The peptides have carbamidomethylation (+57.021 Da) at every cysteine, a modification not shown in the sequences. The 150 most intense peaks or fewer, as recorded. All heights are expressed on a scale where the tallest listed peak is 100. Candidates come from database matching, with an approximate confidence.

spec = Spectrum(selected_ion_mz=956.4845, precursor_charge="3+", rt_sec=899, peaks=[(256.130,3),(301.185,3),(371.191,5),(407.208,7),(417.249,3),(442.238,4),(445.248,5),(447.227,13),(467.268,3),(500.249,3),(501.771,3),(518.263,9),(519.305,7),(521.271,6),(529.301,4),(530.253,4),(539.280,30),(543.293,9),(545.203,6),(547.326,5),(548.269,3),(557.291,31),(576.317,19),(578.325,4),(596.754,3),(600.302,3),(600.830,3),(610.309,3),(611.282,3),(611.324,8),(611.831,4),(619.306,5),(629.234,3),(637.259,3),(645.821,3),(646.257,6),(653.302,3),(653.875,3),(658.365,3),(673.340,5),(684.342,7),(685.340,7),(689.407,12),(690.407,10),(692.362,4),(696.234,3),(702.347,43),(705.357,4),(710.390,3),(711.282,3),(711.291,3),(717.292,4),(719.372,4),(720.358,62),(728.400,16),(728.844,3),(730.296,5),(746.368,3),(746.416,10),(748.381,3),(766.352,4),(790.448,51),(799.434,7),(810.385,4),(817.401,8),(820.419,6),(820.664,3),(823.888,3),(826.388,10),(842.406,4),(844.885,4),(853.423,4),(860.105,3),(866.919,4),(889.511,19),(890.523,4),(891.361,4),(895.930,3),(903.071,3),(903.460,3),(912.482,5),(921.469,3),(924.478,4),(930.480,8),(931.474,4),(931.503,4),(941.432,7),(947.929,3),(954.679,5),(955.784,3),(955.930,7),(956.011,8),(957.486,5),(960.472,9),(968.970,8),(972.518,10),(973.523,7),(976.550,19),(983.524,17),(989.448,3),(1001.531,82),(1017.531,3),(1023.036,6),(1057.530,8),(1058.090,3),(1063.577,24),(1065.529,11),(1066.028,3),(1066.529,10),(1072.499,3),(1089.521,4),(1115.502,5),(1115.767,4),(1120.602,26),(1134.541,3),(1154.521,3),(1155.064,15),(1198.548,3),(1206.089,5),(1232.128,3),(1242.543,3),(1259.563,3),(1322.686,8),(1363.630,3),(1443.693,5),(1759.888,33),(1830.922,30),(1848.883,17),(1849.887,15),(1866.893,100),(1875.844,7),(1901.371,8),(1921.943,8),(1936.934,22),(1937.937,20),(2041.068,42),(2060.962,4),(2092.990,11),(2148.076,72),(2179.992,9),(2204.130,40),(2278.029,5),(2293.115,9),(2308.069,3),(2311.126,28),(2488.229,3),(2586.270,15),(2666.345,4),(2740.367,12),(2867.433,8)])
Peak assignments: 256.130 -> b3-H2O, 371.191 -> b4, 445.248 -> YPLA internal, 519.305 -> y4, 529.301 -> a6, 539.280 -> b6-H2O, 545.203 -> P(ox)VCGD internal, 557.291 -> b6, 576.317 -> y5, 611.324 -> y12++, 611.831 -> y12++ 13C, 689.407 -> y6, 690.407 -> y6 13C, 692.362 -> a7, 702.347 -> b7-H2O, 719.372 -> y14++, 720.358 -> b7, 790.448 -> y7, 817.401 -> b8, 889.511 -> y8, 890.523 -> y8 13C, 912.482 -> b9-H2O, 930.480 -> b9, 960.472 -> y19-H2O++, 976.550 -> y9, 983.524 -> b10-H2O, 1001.531 -> b10, 1063.577 -> y10, 1065.529 -> y21-H2O++, 1066.028 -> y21-H2O++ 13C, 1120.602 -> y11, 1322.686 -> y13, 1848.883 -> y18-H2O, 1849.887 -> y18-H2O 13C, 1866.893 -> y18, 2148.076 -> y21, 2293.115 -> y22-H2O, 2311.126 -> y22
Sequence: TTAPSVYPLAP(ox)VCGDTTGSSVTLGCLVK (confidence 70%)

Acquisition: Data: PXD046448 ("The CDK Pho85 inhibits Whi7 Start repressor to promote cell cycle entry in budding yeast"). Sample origin: Saccharomyces cerevisiae. Recorded for this sample: genotype: wild type. Proteolysis: trypsin.